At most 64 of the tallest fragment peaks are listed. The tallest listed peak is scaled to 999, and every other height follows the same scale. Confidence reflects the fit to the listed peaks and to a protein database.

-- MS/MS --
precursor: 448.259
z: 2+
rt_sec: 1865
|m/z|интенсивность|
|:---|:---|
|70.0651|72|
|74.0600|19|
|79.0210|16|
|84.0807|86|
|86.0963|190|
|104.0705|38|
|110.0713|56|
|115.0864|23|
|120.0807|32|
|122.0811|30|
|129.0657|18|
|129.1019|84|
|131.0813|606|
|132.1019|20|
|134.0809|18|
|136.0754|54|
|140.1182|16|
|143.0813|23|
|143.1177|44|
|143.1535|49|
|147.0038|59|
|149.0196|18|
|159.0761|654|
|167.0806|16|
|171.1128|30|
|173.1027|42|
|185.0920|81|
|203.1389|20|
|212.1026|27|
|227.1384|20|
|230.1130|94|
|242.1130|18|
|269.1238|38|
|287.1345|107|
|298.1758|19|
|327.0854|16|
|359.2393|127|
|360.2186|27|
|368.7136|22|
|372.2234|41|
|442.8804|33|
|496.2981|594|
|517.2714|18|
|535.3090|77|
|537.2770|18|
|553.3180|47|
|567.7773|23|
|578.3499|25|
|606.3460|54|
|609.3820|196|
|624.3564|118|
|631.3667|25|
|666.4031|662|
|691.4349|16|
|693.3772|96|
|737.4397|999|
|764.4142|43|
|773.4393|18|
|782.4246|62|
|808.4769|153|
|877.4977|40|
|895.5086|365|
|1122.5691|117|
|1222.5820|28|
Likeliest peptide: SAAGLHRAL
Posterior probability: 0.99
Alternatives: none
PTMs: none
Formula: C38H66N14O11
Theoretical neutral mass: 894.5035 Da
Bonds covered: 8 of 8
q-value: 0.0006
Species: Homo sapiens
Measured neutral mass: 894.503 Da
Residues whose order the peaks leave open: none
Peak annotations: [(86.0963, "immonium L/I"), (110.0713, "immonium H"), (115.0864, "AA-CO internal"), (129.0657, "AG internal"), (131.0813, "a2"), (132.1019, "y1"), (143.0813, "AA internal"), (143.1177, "GL-CO internal"), (159.0761, "b2"), (171.1128, "GL internal"), (203.1389, "y2"), (212.1026, "b3-H2O"), (230.1130, "b3"), (269.1238, "b4-H2O"), (287.1345, "b4"), (359.2393, "y3"), (496.2981, "y4"), (537.2770, "b6"), (609.3820, "y5"), (666.4031, "y6"), (693.3772, "b7"), (737.4397, "y7"), (764.4142, "b8"), (808.4769, "y8"), (895.5086, "precursor")]

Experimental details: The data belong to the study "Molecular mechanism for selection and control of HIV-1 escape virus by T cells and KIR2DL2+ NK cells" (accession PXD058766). Species listed for the study: Homo sapiens and Human immunodeficiency virus 1. The study examines how HLA-C*12:02-restricted CD8+ T cells select an HIV-1 Pol escape mutant (PolV472A) and how KIR2DL2+ NK cells recognise cells infected with it. HLA class I immunopeptidomes were profiled from CD4.221-C*12:02 cells infected with wild-type NL4-3 or the PolV472A mutant virus, each sample split into odd and even HPLC fraction pools. The sample: strain: CD4.221-C*12:02; material: B lymphoblastoid cells; treatment: HIV-1 NL4-3 infection; genotype: virus wild type; time: 3 days post infection; extract: HLA class I peptides (W6/32 immunoprecipitation); fraction: odd fraction pool. Proteolytic digestion was not part of the sample preparation. Mass spectrometer used: Q Exactive HF.